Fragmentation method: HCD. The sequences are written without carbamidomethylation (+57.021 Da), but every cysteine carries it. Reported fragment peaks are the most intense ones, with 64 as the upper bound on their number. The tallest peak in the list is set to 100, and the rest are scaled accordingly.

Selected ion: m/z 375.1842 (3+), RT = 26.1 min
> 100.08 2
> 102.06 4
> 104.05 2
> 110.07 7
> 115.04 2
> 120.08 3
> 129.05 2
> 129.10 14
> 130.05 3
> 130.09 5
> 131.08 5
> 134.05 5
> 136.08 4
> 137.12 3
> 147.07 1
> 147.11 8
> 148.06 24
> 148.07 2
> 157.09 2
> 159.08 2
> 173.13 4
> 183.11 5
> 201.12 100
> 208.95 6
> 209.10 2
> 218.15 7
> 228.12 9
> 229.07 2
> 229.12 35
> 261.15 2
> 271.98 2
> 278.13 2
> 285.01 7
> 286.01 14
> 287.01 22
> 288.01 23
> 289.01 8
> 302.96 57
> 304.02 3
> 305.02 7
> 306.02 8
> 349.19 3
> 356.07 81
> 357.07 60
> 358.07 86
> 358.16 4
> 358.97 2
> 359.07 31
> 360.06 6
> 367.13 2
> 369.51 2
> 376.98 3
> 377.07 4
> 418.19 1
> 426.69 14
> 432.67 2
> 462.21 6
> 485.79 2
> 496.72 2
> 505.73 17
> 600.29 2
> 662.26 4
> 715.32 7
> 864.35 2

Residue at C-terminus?
K, lysine.

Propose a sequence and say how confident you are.
LSAHN(+0.98)NHMAK
Assignment confidence: good
Not ruled out: LSAHNN(+0.98)HMAK - speculative
Same sequence; the site is what is uncertain.

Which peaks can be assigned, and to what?
mz,ion
104.05,Imm-M
110.07,Imm-H
129.10,y1-H2O
130.09,y1-NH3
147.11,y1
173.13,a2
183.11,b2-H2O
201.12,b2
218.15,y2
349.19,y3
358.16,y6^2
367.13,int. HN(+0.98)N
369.51,precursor-NH3^3
426.69,y7^2
462.21,y8^2
496.72,y9-H2O^2
505.73,y9^2
600.29,y5
715.32,y6

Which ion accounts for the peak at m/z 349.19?
It is y3 at m/z 349.19: the last 3 residues (MAK), charge 1+.

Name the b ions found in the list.
b2.

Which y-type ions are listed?
y1, y2, y3, y5, y6, y7, y8 and y9.